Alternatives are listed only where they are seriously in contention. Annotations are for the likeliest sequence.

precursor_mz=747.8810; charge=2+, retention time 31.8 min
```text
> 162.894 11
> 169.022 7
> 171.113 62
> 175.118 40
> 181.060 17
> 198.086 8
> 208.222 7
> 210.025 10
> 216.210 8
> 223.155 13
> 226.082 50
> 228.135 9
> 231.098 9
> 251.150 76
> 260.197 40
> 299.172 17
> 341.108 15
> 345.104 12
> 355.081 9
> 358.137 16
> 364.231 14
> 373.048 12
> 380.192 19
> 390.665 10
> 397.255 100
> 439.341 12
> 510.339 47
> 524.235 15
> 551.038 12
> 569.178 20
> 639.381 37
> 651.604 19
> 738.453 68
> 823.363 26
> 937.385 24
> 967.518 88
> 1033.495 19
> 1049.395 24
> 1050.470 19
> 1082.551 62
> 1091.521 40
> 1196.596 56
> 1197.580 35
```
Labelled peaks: 260.197 is y(2), 397.255 is y(3), 510.339 is y(4), 639.381 is y(5), 738.453 is y(6), 967.518 is y(9), 1082.551 is y(10), 1196.596 is y(11), 171.113 is b(2), 299.172 is b(3), 223.155 is int(LH-CO), 228.135 is int(VQ), 251.150 is int(LH), 345.104 is int(DGGD), 358.137 is int(QND), 380.192 is int(ELH)
Rank 1: AVQNDGGDVELHLK 0.99
Mods: none
Formula: C63H103N19O23
Calculated mass: 1493.7474 Da
Mass error: +0.0 ppm
Intensity explained: 59%
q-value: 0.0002
Neutral mass: 1493.747 Da

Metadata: Sample conditions: organism: Carassius carassius. Digestion protease: trypsin. MS/MS acquired on Q Exactive.